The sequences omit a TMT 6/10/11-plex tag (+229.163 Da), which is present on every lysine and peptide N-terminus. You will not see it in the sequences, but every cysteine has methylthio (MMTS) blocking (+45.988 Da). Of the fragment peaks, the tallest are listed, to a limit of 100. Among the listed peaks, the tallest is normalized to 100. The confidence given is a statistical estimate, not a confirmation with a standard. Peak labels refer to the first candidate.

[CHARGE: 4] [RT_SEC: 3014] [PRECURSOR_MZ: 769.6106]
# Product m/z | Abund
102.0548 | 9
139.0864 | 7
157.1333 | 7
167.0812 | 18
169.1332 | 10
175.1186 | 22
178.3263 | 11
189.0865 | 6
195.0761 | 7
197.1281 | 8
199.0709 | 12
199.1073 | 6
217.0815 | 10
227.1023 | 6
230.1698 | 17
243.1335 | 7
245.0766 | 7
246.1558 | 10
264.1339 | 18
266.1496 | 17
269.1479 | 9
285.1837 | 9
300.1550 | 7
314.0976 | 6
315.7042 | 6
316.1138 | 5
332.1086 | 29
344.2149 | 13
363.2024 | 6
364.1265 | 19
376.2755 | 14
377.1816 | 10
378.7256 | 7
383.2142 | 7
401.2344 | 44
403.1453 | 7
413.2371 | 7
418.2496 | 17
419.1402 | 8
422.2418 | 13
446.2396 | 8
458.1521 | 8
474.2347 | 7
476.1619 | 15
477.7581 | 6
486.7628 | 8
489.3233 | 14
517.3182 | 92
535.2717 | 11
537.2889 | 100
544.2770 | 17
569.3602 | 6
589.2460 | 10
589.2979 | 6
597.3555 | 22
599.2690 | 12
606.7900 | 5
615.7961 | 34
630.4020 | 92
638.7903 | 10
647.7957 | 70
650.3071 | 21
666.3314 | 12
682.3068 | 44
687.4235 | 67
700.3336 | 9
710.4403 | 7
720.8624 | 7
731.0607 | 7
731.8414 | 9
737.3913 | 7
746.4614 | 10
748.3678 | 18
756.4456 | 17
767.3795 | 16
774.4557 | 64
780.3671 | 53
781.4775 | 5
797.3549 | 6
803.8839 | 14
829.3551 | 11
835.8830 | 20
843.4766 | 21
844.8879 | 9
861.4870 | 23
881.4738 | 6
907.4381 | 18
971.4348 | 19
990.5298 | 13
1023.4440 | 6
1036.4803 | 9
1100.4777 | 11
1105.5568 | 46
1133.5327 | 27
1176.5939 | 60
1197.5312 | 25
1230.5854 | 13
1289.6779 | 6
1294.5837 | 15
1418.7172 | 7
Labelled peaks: y(5) (537.2889) | b(4) (630.4020) | b(3) (517.3182) | y(12) 2+ (647.7957) | b(5) (687.4235) | b(6) (774.4557) | b(10) (1176.5939) | y(15)-H3PO4 2+ (780.3671) | b(9) (1105.5568) | y(13)-H3PO4 2+ (682.3068) | y(12)-CH4SO 2+ (615.7961) | int. SED (332.1086) | y(11)-CH4SO (1133.5327) | y(11) (1197.5312) | b(7) (861.4870) | y(1) (175.1186) | b(7)-H2O (843.4766) | y(9) (971.4348) | int. PVS(ph) (364.1265) | y(9)-CH4SO (907.4381) | b(6)-H2O (756.4456) | b(2) (418.2496) | tag ion (230.1698) | y(7) (767.3795) | y(12) (1294.5837) | a(3) (489.3233) | y(12)-CH4SO (1230.5854) | b(8) (990.5298) | y(11) 2+ (599.2690) | y(6) (666.3314) | int. SE-H2O (199.0709) | y(10) (1100.4777) | y(15) 2+ (829.3551) | int. PV-CO (169.1332) | int. SE (217.0815) | a(6) (746.4614) | y(2) (246.1558) | y(12)-H2O 2+ (638.7903) | y(5) 2+ (269.1479) | y(10)-CH4SO (1036.4803) | y(14)-H3PO4 2+ (731.8414) | Imm-E (102.0548) | y(16)-H3PO4 2+ (844.8879) | int. SSED (419.1402) | int. PV (197.1281) | b(12) (1418.7172) | int. ED (245.0766) | y(3) (383.2142) | int. SEDA (403.1453) | int. DAI (300.1550) | int. IE (243.1335) | b(11) (1289.6779) | int. EP (227.1023) | int. SED-H2O (314.0976) | int. SE-CO (189.0865) | int. EP-CO (199.1073) | y(15)-CH4SO 2+ (797.3549) | int. EDA (316.1138)
Interpretation: TSVLGSSEDAIEPVS(ph)PPEGM(ox)TEPGHAR
Estimated probability: 99%
Mods: phosphorylation on S15 and oxidation on M20
Monoisotopic mass: 3074.4107 Da
Share of listed intensity explained: 74%
Order not fixed by the main ion series: T1-S2, P13-S15, G19-M20, P23-G24

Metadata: Species of origin: Mus musculus. Sample details: strain: C57BL/6J; material: quadriceps muscle; extract: TiO2 phosphopeptide enrichment (acetyl-lysine flow-through); sex: male; mixed groups: young, aged, aged + Corylin, pooled reference. The protease here was trypsin. Acquisition instrument: Orbitrap Fusion Lumos.